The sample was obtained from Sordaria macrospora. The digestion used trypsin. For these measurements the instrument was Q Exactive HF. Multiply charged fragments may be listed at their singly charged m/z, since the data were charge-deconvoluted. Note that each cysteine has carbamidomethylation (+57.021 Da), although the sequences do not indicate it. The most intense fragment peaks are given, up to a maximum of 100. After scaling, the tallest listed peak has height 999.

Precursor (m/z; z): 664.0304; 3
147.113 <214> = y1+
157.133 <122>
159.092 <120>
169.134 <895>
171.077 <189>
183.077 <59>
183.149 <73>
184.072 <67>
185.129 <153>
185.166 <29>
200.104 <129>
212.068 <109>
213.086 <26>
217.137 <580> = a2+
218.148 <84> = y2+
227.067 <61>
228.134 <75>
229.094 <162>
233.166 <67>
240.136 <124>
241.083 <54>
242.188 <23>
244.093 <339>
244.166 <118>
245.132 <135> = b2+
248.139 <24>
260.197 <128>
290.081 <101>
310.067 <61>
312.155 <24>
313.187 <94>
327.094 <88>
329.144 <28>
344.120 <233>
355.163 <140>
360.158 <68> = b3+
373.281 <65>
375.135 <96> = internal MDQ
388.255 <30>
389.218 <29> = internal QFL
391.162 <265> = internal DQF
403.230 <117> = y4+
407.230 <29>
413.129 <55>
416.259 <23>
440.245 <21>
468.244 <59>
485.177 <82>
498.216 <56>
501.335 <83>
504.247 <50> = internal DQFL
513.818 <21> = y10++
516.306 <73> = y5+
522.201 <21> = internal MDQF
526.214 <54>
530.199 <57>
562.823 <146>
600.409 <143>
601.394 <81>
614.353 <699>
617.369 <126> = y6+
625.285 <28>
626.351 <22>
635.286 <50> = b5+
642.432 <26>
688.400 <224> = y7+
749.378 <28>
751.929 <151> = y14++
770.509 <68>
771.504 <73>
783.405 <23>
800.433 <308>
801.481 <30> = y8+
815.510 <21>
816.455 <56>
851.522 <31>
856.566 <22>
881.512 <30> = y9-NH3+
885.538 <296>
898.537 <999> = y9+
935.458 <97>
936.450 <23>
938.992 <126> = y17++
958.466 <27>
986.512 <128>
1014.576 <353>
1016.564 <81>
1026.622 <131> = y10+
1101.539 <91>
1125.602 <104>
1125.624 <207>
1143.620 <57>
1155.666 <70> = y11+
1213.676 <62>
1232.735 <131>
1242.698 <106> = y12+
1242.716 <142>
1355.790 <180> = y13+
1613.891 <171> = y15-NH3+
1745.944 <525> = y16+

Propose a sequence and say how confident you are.
LMDQFLSEKPIATINAAK, probability 0.99

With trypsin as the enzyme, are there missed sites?
None.